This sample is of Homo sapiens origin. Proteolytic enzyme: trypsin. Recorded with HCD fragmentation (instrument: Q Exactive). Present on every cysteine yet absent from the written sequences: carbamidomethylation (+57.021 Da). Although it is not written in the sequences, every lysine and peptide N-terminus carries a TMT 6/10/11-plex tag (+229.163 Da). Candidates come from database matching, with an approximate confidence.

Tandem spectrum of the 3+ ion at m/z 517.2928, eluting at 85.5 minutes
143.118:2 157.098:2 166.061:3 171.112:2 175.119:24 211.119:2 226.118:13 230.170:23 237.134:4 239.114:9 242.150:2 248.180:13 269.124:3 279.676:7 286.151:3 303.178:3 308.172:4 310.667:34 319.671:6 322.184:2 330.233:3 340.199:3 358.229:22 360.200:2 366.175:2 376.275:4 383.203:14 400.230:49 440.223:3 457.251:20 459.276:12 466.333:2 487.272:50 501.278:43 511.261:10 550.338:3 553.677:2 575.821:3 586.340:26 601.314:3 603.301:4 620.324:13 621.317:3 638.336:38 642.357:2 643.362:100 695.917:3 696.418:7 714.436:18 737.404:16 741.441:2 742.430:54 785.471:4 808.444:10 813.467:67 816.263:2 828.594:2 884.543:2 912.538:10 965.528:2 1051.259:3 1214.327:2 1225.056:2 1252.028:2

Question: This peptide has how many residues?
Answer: It contains 12 residues.

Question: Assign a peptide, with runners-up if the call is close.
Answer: QEVGVAVHTPQR (prob. 0.99)

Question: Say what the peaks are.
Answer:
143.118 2 internal VA-CO
157.098 2 internal VG
166.061 3 unknown
171.112 2 internal VA
175.119 24 y1
211.119 2 internal HT-CO
226.118 13 internal PQ
230.170 23 cleaved tag
237.134 4 internal VH
239.114 9 internal HT
242.150 2 unknown
248.180 13 unknown
269.124 3 unknown
279.676 7 unknown
286.151 3 y2-NH3
303.178 3 y2
308.172 4 internal AVH
310.667 34 y5-H2O^2
319.671 6 y5^2
322.184 2 y9^3
330.233 3 a1
340.199 3 unknown
358.229 22 b1
360.200 2 y6-H2O^2
366.175 2 unknown
376.275 4 unknown
383.203 14 y3-NH3
400.230 49 y3
440.223 3 unknown
457.251 20 unknown
459.276 12 a2
466.333 2 unknown
487.272 50 b2
501.278 43 y4
511.261 10 unknown
550.338 3 unknown
553.677 2 unknown
575.821 3 b9^2
586.340 26 b3
601.314 3 unknown
603.301 4 unknown
620.324 13 y5-H2O
621.317 3 y5-NH3
638.336 38 y5
642.357 2 unknown
643.362 100 b4
695.917 3 unknown
696.418 7 unknown
714.436 18 a5
737.404 16 y6
741.441 2 unknown
742.430 54 b5
785.471 4 a6
808.444 10 y7
813.467 67 b6
816.263 2 unknown
828.594 2 unknown
884.543 2 a7
912.538 10 b7
965.528 2 unknown
1051.259 3 unknown
1214.327 2 unknown
1225.056 2 unknown
1252.028 2 unknown